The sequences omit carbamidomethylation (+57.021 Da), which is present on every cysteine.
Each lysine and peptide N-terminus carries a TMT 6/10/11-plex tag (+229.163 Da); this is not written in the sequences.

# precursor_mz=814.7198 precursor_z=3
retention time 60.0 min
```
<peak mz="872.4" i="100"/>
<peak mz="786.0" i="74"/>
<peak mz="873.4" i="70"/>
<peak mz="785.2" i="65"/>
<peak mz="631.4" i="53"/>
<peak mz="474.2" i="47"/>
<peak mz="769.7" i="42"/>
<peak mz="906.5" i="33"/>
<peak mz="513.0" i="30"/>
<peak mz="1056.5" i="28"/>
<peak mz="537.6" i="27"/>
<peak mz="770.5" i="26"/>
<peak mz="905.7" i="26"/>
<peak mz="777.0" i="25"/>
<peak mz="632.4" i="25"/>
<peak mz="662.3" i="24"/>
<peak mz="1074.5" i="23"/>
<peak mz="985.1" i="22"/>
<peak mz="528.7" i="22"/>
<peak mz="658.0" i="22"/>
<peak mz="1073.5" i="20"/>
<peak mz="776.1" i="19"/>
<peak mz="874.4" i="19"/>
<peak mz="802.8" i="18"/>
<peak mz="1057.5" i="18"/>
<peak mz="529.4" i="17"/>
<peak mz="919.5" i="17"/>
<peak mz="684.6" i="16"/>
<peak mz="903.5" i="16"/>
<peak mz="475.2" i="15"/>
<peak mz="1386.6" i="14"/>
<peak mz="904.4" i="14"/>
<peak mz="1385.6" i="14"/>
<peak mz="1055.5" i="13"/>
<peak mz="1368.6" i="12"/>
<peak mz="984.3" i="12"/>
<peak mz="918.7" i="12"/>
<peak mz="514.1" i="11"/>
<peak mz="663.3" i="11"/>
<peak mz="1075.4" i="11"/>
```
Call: GDTGAP[Oxidation]GAPGSQGAP[Oxidation]GLQGMP[Oxidation]GER, probability 30% or GDTGAP[Oxidation]GAP[Oxidation]GSQGAPGLQGMP[Oxidation]GER, probability 10%
Annotation (top candidate): 872.4 is b8; 786.0 is y16^2; 873.4 is b8 M+1; 631.4 is b5; 474.2 is y4; 906.5 is y19^2; 1056.5 is y10-NH3; 777.0 is y16-H2O^2; 632.4 is b5 M+1; 662.3 is y6; 985.1 is b20^2; 1073.5 is y10; 1057.5 is y10-NH3 M+1; 919.5 is b19^2; 903.5 is y8; 1055.5 is y10-H2O; 663.3 is y6 M+1

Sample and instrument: Sample species: Mus musculus. The proteins had been digested by trypsin. Mass spectrometer: Orbitrap Fusion Lumos. Fragmentation method: CID. Fragment masses are of low resolution, good to about 0.5 m/z.